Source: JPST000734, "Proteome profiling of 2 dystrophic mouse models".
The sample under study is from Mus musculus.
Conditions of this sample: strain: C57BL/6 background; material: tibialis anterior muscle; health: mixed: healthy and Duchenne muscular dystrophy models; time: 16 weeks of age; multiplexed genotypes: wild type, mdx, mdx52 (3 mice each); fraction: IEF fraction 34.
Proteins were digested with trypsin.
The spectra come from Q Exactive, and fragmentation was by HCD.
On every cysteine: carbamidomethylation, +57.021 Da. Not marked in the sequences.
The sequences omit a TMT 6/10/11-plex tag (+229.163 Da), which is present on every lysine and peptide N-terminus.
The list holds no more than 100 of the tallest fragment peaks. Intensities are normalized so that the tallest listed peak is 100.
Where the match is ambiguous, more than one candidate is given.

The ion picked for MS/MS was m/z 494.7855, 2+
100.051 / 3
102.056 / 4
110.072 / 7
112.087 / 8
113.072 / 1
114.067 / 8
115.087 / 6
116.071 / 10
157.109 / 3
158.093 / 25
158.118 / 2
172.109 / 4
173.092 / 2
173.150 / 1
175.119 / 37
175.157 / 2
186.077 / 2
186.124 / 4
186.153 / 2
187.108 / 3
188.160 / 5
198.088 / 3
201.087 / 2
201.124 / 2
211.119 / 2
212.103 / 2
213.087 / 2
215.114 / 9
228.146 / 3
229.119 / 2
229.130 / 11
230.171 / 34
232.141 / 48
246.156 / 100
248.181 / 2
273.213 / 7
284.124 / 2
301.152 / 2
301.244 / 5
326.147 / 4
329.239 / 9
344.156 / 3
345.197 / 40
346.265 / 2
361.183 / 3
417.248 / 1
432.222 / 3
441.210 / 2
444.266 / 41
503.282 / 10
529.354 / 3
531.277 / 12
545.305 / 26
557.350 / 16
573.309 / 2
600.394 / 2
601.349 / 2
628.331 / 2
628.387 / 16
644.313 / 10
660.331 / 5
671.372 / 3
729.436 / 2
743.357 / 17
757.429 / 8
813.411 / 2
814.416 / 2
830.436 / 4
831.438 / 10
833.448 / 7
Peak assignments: y_1 +R 175.119 | y_2 +G 232.141 | y_3 +E 361.183 | y_4 +A 432.222 | y_5 +I 545.305 | y_6 +D 660.331 | b_1 +V 329.239 | b_2 +D 444.266 | b_3 +I 557.350 | b_4 +A 628.387 | b_5 +E 757.429 | y_1-H2O 157.109 | y_1-NH3 158.093 | y_2-NH3 215.114 | y_3-NH3 344.156 | a_1 301.244 | a_3 529.354 | a_4 600.394 | a_5 729.436 | imm. E 102.056 | imm. R-NH3 112.087 | whole tag 230.171
ID: VDIAEGR
Confidence in the match: 99%
Monoisotopic mass: 987.5552 Da | Error: +1.3 ppm | Intensity explained: 48% | Precursor neutral mass: 987.556 Da